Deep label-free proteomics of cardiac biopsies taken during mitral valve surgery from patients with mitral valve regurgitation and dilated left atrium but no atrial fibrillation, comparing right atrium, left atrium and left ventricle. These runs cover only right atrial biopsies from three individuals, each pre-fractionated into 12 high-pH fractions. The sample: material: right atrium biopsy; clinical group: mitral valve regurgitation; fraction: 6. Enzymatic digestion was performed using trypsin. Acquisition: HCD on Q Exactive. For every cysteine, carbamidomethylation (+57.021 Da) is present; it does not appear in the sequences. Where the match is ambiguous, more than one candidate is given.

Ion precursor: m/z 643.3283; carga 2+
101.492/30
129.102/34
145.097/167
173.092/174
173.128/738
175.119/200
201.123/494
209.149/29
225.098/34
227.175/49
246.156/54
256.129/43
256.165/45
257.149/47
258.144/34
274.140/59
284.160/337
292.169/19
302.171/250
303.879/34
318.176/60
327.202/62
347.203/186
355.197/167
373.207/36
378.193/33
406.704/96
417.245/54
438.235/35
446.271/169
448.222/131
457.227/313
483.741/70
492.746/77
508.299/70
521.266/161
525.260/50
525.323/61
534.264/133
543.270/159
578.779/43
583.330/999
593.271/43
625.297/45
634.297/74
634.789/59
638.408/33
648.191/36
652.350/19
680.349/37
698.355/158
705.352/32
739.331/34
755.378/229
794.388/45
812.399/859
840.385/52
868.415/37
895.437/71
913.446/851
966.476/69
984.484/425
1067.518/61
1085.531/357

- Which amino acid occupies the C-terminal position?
  R = arginine.

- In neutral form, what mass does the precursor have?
  Taking the proton mass 1.00728 off the m/z and then multiplying by 2 gives 1284.642 Da.

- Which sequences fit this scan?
    SLTATGGN(deam)HVTAR - 99%

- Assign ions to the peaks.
  175.119,y1
246.156,y2
347.203,y3
446.271,y4
583.330,y5
698.355,y6
755.378,y7
378.193,y7^2
812.399,y8
406.704,y8^2
913.446,y9
457.227,y9^2
984.484,y10
492.746,y10^2
1085.531,y11
543.270,y11^2
201.123,b2
302.171,b3
373.207,b4
840.385,b9
680.349,y6-18
794.388,y8-18
895.437,y9-18
448.222,y9-18^2
966.476,y10-18
483.741,y10-18^2
1067.518,y11-18
534.264,y11-18^2
284.160,b3-18
355.197,b4-18
173.128,a2
145.097,TA-28 internal
173.092,TA internal
256.129,TAT-18 internal
274.140,TAT internal

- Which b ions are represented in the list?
  b2, b3, b4 and b9.

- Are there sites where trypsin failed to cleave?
  Missed sites: 0.